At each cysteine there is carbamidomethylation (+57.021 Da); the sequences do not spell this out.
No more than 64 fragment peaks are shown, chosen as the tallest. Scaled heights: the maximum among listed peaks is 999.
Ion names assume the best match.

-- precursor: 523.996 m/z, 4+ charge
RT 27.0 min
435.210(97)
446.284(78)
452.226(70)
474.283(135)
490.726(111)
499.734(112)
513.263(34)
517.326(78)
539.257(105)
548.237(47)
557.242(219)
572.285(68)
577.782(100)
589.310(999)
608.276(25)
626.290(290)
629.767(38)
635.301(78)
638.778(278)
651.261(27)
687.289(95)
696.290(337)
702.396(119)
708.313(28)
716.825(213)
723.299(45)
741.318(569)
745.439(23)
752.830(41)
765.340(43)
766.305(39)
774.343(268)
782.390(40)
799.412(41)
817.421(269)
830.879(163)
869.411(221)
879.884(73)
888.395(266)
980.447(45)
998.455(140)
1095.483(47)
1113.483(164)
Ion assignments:
y3+	452.226
y4+	539.257
y5+	626.290
y6+	741.318
y7+	869.411
y7++	435.210
y8+	998.455
y8++	499.734
y9+	1113.483
y9++	557.242
y10++	638.778
y11++	696.290
y12++	752.830
b4+	474.283
b5+	589.310
b6+	702.396
b7+	817.421
y5-H2O+	608.276
y8-H2O+	980.447
y8-H2O++	490.726
y9-H2O++	548.237
y10-H2O++	629.767
y11-H2O++	687.289
b5-NH3+	572.285
b7-H2O+	799.412
Suggested sequence: RIGFDLDYDEKDSSYNR
Reliability: near certain, 99%
Chemical formula: C90H133N25O33
Monoisotopic mass: 2091.9498 Da
Matched intensity: 74%
Measured neutral mass: 2091.955 Da
Stretches of unproven order: R1-F4, Y15-R17

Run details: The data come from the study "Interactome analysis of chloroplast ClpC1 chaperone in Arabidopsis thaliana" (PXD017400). Sampled organism(s): Arabidopsis thaliana. Experimental condition: material: rosette leaf, StrepTactin affinity eluate. For digestion, trypsin was used. Source instrument: Q Exactive.